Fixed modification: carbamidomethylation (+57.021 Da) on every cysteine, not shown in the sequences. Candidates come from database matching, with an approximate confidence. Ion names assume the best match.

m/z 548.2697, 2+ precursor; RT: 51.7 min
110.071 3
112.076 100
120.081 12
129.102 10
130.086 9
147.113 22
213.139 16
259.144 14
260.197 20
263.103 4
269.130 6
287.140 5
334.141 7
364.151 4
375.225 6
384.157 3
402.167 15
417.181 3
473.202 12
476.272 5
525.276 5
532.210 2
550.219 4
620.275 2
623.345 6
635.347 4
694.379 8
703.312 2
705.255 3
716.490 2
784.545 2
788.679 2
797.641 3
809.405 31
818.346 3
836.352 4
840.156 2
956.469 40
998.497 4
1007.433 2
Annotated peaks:
147.11 y1 +K
260.20 y2 +L
375.23 y3 +D
476.27 y4 +T
623.35 y5 +F
694.38 y6 +A
809.41 y7 +D
956.47 y8 +F
287.14 b2 +(+42.01)-PF
402.17 b3 +D
473.20 b4 +A
620.28 b5 +F
836.35 b7 +TD
129.10 y1-H2O
130.09 y1-NH3
269.13 b2-H2O
384.16 b3-H2O
703.31 b6-H2O
818.35 b7-H2O
112.08 a1
259.14 a2
263.10 int FD
334.14 int FDA
364.15 int FTD
120.08 imm. F
Call: (+42.01)-PFDAFTDLK
Probability: 99%
Modified residues: acetylation on the N-terminus
Chemical formula: C52H74N10O16
Share of listed intensity explained: 86%
Source protein: Vitronectin (VTN, P04004)
Observed mass: 1094.525 Da
Order not shown by the fragments: none

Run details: Sample organism: Homo sapiens. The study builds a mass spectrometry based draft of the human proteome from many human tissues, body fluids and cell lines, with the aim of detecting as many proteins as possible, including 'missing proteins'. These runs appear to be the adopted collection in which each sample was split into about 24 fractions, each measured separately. Proteolytic enzyme: trypsin. The fragmentation method was HCD.